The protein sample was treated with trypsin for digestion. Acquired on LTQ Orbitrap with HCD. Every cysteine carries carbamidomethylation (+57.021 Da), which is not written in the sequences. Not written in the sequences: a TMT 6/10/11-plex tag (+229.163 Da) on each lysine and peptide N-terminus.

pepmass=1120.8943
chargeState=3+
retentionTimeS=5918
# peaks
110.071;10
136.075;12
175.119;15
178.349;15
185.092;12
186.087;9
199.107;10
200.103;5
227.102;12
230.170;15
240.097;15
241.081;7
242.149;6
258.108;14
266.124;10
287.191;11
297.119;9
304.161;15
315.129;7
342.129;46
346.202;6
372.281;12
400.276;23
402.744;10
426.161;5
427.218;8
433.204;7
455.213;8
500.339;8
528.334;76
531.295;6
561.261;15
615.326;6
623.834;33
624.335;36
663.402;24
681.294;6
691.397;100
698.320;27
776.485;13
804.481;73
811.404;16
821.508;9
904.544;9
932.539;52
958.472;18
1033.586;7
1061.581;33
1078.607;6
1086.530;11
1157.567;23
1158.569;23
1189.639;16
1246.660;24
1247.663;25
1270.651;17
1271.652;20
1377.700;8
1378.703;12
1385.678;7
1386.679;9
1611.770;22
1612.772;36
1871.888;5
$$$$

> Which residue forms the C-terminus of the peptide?
R, arginine.

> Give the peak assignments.
ion	m/z
immonium H	110.071
immonium Y	136.075
y1	175.119
int(QG)	186.087
int(TP)	199.107
int(AQ)	200.103
int(PE)	227.102
tag ion	230.170
int(QE-H2O)	240.097
int(IQ)	242.149
int(QE)	258.108
int(HQ)	266.124
b1	287.191
int(EQG-H2O)	297.119
y2	304.161
int(EQG)	315.129
int(PED)	342.129
a2	372.281
b2	400.276
y3	433.204
int(PEDI)	455.213
a3	500.339
b3	528.334
y4	561.261
a4	663.402
y5-NH3	681.294
b4	691.397
y5	698.320
a5	776.485
b5	804.481
y6	811.404
a6	904.544
b6	932.539
y7	958.472
a7	1033.586
b7	1061.581
y8	1086.530
y9	1157.567
y9 13C	1158.569
b8	1189.639
b9	1246.660
b9 13C	1247.663
y10	1270.651
y10 13C	1271.652
b10	1377.700
b10 13C	1378.703
y11	1385.678
y11 13C	1386.679
y13	1611.770
y13 13C	1612.772

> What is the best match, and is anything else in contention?
GIQYLQEQGMLGTTPEDIAQFLHQEER
Est. probability: 0.99